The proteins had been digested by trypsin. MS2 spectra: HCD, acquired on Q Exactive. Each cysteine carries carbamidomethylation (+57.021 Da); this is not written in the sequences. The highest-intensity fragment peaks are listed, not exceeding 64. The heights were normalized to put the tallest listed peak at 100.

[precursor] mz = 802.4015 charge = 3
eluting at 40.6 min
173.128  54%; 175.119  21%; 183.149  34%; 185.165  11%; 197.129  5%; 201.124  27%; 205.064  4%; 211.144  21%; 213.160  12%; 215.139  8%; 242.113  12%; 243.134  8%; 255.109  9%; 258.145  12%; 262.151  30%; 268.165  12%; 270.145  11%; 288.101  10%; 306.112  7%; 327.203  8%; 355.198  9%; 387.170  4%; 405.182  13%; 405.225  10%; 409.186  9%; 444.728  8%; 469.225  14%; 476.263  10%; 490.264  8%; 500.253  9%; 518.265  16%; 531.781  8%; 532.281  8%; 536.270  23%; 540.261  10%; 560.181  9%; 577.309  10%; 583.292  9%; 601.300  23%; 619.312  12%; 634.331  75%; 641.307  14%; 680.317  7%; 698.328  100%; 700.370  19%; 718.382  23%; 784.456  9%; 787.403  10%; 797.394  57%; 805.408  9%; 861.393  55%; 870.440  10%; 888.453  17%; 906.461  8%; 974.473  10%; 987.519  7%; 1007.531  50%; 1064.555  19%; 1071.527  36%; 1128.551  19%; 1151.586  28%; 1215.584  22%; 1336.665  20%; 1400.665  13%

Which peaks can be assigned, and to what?
173.128	a2
175.119	y1
183.149	int PL-28
185.165	int LV-28
197.129	int TL-18
201.124	b2
205.064	int GM(+15.99)
211.144	int PL
213.160	int LV
215.139	int TL
242.113	int SGP
258.145	b3
268.165	int GPL
288.101	int GM(+15.99)T-18
306.112	int GM(+15.99)T
355.198	int SGPL
387.170	b4-18
405.182	b4
405.225	y3-64
469.225	y3
476.263	y4-64
532.281	int PLYGT
536.270	y9^2
540.261	y4
577.309	y5-64
601.300	b6-18
619.312	b6
634.331	y6-64
641.307	y5
680.317	y6-18
698.328	y6
700.370	b7-18
718.382	b7
787.403	b8-18
797.394	y7-64
805.408	b8
861.393	y7
888.453	b9-18
906.461	b9
974.473	y8
987.519	b10-18
1007.531	y9-64
1064.555	y10-64
1071.527	y9
1128.551	y10
1151.586	y11-64
1215.584	y11
1336.665	y14-64
1400.665	y14

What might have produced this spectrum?
TVGM(+15.99)TLVSTVGGASGPLYGTAFM(+15.99)R
Posterior probability: 90%
Competing matches: TVGM(+15.99)LTVSTVGGASGPLYGTAFM(+15.99)R (5%)
The peaks leave doubt about the order of one residue pair.